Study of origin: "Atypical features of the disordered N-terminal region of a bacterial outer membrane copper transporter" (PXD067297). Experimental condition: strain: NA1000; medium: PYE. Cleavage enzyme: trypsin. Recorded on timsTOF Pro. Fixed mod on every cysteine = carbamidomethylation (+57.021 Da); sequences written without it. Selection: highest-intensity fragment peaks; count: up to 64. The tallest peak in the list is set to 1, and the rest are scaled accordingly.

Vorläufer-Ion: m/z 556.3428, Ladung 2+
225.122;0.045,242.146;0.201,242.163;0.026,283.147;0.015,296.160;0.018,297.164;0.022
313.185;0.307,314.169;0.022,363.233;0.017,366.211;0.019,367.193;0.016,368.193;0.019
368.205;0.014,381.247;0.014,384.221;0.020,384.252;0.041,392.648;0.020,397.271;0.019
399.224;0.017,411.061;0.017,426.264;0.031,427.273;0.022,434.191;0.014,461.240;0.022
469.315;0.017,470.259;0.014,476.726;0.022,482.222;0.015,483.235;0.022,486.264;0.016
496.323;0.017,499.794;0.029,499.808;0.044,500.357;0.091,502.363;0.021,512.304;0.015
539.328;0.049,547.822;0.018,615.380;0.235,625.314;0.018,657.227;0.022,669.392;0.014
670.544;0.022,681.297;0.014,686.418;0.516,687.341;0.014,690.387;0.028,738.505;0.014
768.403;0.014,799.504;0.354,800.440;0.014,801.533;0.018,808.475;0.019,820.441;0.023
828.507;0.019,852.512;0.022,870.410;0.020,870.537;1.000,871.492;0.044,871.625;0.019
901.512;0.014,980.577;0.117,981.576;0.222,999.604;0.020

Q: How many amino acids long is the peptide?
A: Its length is 10 residues.

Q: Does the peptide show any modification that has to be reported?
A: None.

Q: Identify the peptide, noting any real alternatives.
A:
1. LQAIADVLLR, probability 99%

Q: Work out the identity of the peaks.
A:
500.357,y(4)+
615.380,y(5)+
686.418,y(6)+
799.504,y(7)+
870.537,y(8)+
499.808,y(9)++
242.146,b(2)+
313.185,b(3)+
426.264,b(4)+
669.392,y(6)-NH3+
980.577,y(9)-H2O+
981.576,y(9)-NH3+
225.122,b(2)-NH3+
296.160,b(3)-NH3+
547.822,prec-NH3++
384.221,internal QAIA
399.224,internal IADV